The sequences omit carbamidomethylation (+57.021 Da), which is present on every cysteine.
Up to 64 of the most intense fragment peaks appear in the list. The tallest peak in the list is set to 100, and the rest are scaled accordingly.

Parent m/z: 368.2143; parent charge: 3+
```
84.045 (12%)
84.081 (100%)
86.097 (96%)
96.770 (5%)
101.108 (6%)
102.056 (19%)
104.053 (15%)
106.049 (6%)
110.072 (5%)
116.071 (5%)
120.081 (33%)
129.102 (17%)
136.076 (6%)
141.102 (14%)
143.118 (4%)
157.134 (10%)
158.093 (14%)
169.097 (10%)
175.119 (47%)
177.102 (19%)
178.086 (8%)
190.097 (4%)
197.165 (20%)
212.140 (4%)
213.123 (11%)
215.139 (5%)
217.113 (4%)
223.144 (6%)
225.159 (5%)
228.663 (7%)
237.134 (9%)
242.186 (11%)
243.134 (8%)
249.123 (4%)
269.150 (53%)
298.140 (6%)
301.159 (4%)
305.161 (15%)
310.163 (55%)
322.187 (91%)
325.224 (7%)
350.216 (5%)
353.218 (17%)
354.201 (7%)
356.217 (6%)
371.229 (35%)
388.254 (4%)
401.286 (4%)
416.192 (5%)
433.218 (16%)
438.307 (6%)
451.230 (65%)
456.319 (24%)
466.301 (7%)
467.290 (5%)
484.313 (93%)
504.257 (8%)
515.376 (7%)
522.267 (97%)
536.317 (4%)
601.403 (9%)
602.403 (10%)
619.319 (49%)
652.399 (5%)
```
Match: KLLEPEAFR
Confidence in the match: more likely than not
Alternative assignments: KLLEPAEFR (less likely); KLELPEAFR (less likely)
The peaks leave doubt about the order of one residue pair.
Neutral mass: 1101.621 Da
Identified fragments, assuming the first: imm E-H2O at 84.045, imm K-NH3 at 84.081, imm L/I at 86.097, a(1) at 101.108, imm E at 102.056, imm F at 120.081, y(1)-NH3 at 158.093, y(1) at 175.119, int(LE-CO) at 215.139, b(2)-NH3 at 225.159, b(2) at 242.186, int(LE) at 243.134, int(PEA) at 298.140, y(5)-H2O++ at 301.159, y(2)-NH3 at 305.161, y(5)++ at 310.163, y(2) at 322.187, int(LLE) at 356.217, a(4) at 456.319, b(4)-H2O at 466.301, b(4)-NH3 at 467.290, b(4) at 484.313, y(4)-H2O at 504.257, y(4) at 522.267, y(5) at 619.319

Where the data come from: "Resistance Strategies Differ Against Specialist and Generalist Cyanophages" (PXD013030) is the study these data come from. Sample details: organism: Synechococcus; treatment: cyanophage infection. Digest: trypsin. The fragmentation method was HCD, and the measurements were made on Q Exactive.